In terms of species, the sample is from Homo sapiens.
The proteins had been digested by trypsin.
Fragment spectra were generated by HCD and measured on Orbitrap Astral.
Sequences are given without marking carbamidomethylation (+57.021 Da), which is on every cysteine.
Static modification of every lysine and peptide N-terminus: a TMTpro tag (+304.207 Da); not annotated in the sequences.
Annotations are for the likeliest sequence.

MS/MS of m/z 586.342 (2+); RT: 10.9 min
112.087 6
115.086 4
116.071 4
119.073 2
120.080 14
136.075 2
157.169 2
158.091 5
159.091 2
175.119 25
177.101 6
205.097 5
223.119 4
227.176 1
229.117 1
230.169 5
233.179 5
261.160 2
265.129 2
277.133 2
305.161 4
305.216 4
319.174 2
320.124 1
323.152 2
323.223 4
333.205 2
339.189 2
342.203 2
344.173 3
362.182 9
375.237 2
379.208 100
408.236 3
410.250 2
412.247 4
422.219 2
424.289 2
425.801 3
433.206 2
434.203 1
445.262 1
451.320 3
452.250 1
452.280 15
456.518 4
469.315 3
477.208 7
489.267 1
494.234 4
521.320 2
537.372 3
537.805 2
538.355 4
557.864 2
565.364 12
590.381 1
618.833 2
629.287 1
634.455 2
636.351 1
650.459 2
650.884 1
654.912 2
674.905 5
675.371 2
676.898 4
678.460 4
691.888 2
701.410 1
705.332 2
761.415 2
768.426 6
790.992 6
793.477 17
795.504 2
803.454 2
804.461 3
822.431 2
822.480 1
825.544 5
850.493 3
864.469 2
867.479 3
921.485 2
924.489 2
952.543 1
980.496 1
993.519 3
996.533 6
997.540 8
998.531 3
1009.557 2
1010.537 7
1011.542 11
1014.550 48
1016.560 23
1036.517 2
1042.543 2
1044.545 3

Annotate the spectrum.
175.119 → y1+
379.208 → y3+
494.234 → y4+
452.280 → b1+
565.364 → b2+
678.460 → b3+
793.477 → b4+
850.493 → b5+
158.091 → y1-NH3+
305.161 → y2-NH3+
362.182 → y3-NH3+
477.208 → y4-NH3+
424.289 → a1+
537.372 → a2+
650.459 → a3+
177.101 → internal GF-CO
205.097 → internal GF
227.176 → internal LL
229.117 → internal LN[Deamidated]
320.124 → internal N[Deamidated]GF
342.203 → internal LLN[Deamidated]
433.206 → internal LN[Deamidated]GF
112.087 → imm R-NH3
120.080 → imm F
305.216 → intact tag

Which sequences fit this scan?
FLLN[Deamidated]GFR (very high)

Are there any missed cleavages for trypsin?
No missed sites.

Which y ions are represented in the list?
y1, y3 and y4.